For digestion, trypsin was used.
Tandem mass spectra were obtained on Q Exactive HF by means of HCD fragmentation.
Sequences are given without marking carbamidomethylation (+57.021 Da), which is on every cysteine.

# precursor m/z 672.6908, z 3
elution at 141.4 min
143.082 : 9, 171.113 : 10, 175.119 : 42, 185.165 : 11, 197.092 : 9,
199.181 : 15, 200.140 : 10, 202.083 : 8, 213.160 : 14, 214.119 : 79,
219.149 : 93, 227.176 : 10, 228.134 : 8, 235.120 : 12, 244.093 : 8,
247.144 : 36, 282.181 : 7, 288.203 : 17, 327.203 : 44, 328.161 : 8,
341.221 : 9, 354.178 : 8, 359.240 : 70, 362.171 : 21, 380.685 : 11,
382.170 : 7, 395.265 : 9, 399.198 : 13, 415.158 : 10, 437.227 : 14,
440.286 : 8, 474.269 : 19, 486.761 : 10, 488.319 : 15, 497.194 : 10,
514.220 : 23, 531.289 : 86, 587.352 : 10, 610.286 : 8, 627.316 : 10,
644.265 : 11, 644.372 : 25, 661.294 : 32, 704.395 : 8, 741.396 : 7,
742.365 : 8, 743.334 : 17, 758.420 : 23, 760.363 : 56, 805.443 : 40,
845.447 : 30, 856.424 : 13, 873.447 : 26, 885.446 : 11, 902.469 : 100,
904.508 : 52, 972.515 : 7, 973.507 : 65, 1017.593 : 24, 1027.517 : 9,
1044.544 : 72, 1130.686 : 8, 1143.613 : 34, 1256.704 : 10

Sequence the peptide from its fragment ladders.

Precursor m/z 672.6908, charge 3+, neutral mass 2015.051 Da.

The y-ion series, read from the C-terminus, with a start of 19.018 (water plus a proton):
y1 175.119: +156.101 = R
y2 288.203: +113.084 = L/I
y3 359.240: +71.037 = A
y4 474.269: +115.029 = D
y5 531.289: +57.020 = G
y6 644.372: +113.083 = L/I
y7 758.420: +114.048 = N
y8 845.447: +87.027 = S
y9 902.469: +57.022 = G
y10 973.507: +71.038 = A
y11 1044.544: +71.037 = A
y12 1143.613: +99.069 = V
y13 1256.704: +113.091 = L/I
What remains between the final y ion and the whole peptide (MH+)? 759.35 = residues not identified by this step

b ladder, starting at 1.007 for a proton, read from the N-terminus:
b2 247.144: +246.137 = tentatively F + V, order unknown
b3 362.171: +115.027 = D
b 661.294: +299.123 = residues not identified by this step
b 760.363: +99.069 = V
b 873.447: +113.084 = L/I
b 972.515: +99.068 = V

Together the steps give [gap 246.137]D[gap 299.123]VLVAAGSNLGDALR, with each open stretch written as its mass. Read L as L or I.

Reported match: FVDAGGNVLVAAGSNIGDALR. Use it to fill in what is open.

FV weighs 246.137, for the gap of 246.137.
AGGN weighs 299.123, for the gap of 299.123.
Total: 2015.044 Da calculated, 2015.051 Da from the precursor.

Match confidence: 0.99
Fragment annotation: {"902.469": "y9", "219.149": "a2", "531.289": "y5", "214.119": "internal-NV", "1044.544": "y11", "359.240": "y3", "973.507": "y10", "760.363": "b8", "327.203": "internal-NVL", "175.119": "y1", "247.144": "b2", "1143.613": "y12", "661.294": "b7", "845.447": "y8", "873.447": "b9", "644.372": "y6", "758.420": "y7", "362.171": "b3", "474.269": "y4", "288.203": "y2", "743.334": "b8-NH3", "213.160": "internal-VL", "856.424": "b9-NH3", "644.265": "b7-NH3", "185.165": "internal-VL-CO", "171.113": "internal-VA", "200.140": "internal-NI-CO", "1256.704": "y13", "143.082": "internal-AA", "1027.517": "y11-NH3", "202.083": "internal-SN", "244.093": "internal-DAG", "228.134": "internal-NI", "328.161": "internal-GGNV", "972.515": "b10", "741.396": "y7-NH3"}